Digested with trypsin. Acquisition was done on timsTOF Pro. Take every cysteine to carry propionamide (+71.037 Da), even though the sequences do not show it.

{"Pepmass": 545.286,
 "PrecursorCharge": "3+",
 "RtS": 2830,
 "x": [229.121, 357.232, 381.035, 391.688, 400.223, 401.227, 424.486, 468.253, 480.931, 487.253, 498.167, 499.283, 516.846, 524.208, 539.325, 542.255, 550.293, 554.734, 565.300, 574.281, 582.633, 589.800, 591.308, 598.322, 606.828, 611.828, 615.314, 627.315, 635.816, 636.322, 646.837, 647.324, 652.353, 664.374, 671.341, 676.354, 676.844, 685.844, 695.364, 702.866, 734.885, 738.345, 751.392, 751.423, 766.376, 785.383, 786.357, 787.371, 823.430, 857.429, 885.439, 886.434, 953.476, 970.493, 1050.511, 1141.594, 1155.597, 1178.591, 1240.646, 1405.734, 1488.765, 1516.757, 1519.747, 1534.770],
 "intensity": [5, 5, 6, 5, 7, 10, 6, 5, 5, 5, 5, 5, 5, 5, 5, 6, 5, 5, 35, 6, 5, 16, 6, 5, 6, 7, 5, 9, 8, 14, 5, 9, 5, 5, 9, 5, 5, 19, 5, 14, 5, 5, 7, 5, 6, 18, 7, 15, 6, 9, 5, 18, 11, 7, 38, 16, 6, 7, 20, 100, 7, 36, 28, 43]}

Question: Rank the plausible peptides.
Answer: VELNKPSDSVGKDVF
Assignment confidence: 0.99

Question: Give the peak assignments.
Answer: 229.121 -> b2+ | 400.223 -> internal VGKD | 565.300 -> y5+ | 589.800 -> y11++ | 646.837 -> y12++ | 664.374 -> y6+ | 676.354 -> b13-H2O++ | 676.844 -> b13-NH3++ | 734.885 -> b14++ | 751.392 -> y7+ | 953.476 -> y9+ | 970.493 -> b9+ | 1050.511 -> y10+ | 1178.591 -> y11+ | 1405.734 -> y13+ | 1516.757 -> y14-H2O+ | 1534.770 -> y14+

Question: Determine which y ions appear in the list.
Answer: y5, y6, y7, y9, y10, y11, y12, y13 and y14.

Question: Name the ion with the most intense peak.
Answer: The peak at m/z 1405.734 comes from y13+, that is, the last 13 residues (LNKPSDSVGKDVF), charge 1+.